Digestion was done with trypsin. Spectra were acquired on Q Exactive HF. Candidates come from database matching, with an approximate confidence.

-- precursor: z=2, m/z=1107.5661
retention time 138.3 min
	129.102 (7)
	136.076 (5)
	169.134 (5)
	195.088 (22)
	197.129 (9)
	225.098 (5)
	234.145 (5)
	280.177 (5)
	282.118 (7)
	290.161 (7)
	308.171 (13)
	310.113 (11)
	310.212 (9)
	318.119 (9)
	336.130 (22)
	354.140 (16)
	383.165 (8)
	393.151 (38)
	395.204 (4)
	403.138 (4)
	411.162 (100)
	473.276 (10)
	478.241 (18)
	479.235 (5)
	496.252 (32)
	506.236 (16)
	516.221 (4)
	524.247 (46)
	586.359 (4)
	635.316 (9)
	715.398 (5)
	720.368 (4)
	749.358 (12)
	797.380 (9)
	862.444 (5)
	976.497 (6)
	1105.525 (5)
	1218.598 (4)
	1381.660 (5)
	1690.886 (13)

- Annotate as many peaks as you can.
  411.16 b4, 524.25 b5, 393.15 b4-H2O, 496.25 a5, 336.13 b3-H2O, 195.09 int. HG, 506.24 b5-H2O, 354.14 b3, 1690.89 y14, 308.17 int. HGI, 749.36 y6, 473.28 int. PVIY, 197.13 int. PV, 635.32 y5, 310.21 int. IPV, 383.17 a4, 282.12 int. SHG, 129.10 y1-H2O, 976.50 y8, 1105.53 y9, 862.44 y7, 715.40 int. PVIYIE, 1381.66 y11, 234.15 y2, 169.13 int. PV-CO, 225.10 int. SH, 136.08 Imm-Y, 403.14 int. NC[+57.0215]Q, 586.36 int. PVIYI, 395.20 int. SHGI, 720.37 b7, 1218.60 y10, 516.22 int. LNC[+57.0215]Q

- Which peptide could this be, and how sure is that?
  1. ESHGIPVIYIENLNC[+57.0215]QLSK - firm

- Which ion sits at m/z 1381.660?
  The signal at m/z 1381.660 corresponds to y11, namely the last 11 residues (YIENLNCQLSK), charge 1+.

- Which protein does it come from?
  UDP-N-acetylmuramoyl-L-alanyl-D-glutamate--2,6-diaminopimelate ligase (murE, B4F116, Proteus mirabilis), residues 78 to 96.